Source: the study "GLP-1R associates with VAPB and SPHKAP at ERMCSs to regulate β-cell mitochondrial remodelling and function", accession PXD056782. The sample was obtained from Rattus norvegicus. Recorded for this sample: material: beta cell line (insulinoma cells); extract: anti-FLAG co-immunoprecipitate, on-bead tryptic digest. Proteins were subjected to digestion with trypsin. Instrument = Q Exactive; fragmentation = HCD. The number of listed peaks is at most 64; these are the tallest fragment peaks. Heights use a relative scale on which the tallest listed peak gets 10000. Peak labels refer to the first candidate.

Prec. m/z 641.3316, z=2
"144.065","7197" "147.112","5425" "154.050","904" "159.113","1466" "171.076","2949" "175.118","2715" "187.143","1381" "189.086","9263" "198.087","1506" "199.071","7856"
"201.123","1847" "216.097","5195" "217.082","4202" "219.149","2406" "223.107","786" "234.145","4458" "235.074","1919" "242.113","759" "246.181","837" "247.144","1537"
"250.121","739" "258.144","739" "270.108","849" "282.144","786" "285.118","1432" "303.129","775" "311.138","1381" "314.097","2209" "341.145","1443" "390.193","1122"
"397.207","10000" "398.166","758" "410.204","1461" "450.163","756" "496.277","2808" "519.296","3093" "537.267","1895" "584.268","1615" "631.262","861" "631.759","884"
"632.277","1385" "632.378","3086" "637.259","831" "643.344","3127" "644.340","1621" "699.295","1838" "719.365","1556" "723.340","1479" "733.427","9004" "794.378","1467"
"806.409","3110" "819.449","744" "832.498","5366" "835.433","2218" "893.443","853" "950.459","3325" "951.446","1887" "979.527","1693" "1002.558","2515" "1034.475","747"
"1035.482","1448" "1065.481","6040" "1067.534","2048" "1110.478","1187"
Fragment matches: 733.427 [y7] | 199.071 [b2-NH3] | 147.112 [y1] | 832.498 [y8] | 216.097 [b2] | 519.296 [y5] | 632.378 [y6] | 1002.558 [y10-CH4SO] | 979.527 [y9] | 198.087 [b2-H2O] | 285.118 [b3-H2O] | 246.181 [y2] | 303.129 [b3] | 450.163 [b4]
Sequence: TNSM(ox)VTLGCLVK 0.99
PTMs: oxidation on M4
Share of listed intensity explained: 31%
Bond coverage: 8 of 11
Cleavage: one end was not made by the enzyme
Order not fixed by the main ion series: T1-N2, G8-L10